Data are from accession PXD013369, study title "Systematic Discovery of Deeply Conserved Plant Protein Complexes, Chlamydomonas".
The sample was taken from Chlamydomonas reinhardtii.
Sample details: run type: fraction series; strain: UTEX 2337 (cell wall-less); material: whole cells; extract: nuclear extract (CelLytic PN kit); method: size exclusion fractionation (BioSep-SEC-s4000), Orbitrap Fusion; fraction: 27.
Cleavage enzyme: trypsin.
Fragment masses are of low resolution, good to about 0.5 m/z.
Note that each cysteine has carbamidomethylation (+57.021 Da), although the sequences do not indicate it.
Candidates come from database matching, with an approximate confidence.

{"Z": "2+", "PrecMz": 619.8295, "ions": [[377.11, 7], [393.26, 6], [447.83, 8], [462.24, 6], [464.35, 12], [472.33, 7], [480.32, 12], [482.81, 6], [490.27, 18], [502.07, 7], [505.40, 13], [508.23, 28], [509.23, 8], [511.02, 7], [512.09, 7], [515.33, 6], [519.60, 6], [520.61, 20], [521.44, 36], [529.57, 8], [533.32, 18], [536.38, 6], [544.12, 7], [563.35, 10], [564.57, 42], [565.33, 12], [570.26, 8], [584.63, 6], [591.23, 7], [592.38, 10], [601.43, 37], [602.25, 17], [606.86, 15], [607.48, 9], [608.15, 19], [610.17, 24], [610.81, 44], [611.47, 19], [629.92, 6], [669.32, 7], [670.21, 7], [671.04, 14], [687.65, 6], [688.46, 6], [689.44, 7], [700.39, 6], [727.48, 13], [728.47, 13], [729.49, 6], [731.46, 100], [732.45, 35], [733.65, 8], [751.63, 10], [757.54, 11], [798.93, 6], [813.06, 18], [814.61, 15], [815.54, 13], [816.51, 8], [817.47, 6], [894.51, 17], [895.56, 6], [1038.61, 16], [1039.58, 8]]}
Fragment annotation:
mz,ion
393.26,y3
447.83,y8^2+
464.35,y4
480.32,a5
490.27,b5-18
508.23,b5
509.23,b5 13C
563.35,y5
610.81,precursor-18^2+
731.46,y7
732.45,y7 13C
894.51,y8
895.56,y8 13C
1038.61,y10
1039.58,y10 13C
Sequence: LSGSYPAVAAFR, probability 0.99
Elemental formula: C57H87N15O16
Theoretical neutral mass: 1237.6455 Da
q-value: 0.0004
Measured neutral mass: 1237.644 Da
Residues whose order the peaks leave open: L1-S2, G3-S4, P6-A7, A10-R12